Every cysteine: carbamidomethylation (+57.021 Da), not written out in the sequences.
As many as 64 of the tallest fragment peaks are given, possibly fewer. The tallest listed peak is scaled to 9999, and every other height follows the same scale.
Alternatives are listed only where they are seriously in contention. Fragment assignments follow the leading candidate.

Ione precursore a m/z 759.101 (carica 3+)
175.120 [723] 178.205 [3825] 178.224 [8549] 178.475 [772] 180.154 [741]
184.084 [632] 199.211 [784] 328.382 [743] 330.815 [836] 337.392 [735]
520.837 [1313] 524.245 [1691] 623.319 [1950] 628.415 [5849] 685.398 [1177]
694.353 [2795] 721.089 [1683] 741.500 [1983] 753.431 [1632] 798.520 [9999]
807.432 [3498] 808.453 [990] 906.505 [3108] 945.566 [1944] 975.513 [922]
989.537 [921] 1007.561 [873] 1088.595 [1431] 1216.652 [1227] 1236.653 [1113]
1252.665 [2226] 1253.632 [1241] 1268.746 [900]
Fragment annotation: 175.12 [y1]; 628.42 [y6]; 741.50 [y7]; 798.52 [y8]; 520.84 [y9²⁺]; 1268.75 [y12]; 685.40 [y13²⁺]; 524.25 [b5]; 623.32 [b6]; 694.35 [b7]; 807.43 [b8]; 906.51 [b9]; 1007.56 [b10]; 989.54 [b10-H2O]; 753.43 [precursor-NH3³⁺]
Candidate: [Acetyl]-SSGIHVALVTGGNK[GG]GIGLAIVR
Est. probability: 99%
Modifications: acetylation on the N-terminus and a diglycine remnant of ubiquitin on K14
Calculated monoisotopic mass: 2274.2808 Da
Cleavages seen: 11 of 21
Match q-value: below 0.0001
Protein match: Carbonyl reductase [NADPH] 1 (CBR1, P16152)
Protein positions: 2-23
Protein's organism: Homo sapiens
Precursor neutral mass: 2274.281 Da

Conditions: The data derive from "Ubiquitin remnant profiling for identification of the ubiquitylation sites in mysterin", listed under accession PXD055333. Sample source (organism): Homo sapiens. Sample details: strain: HEK293T; material: cells; genotype: mysterin wild type overexpression; extract: K-ε-GG ubiquitin remnant peptide enrichment. The digesting enzyme was trypsin. Fragmentation was carried out by HCD, with Orbitrap Fusion Lumos as the instrument.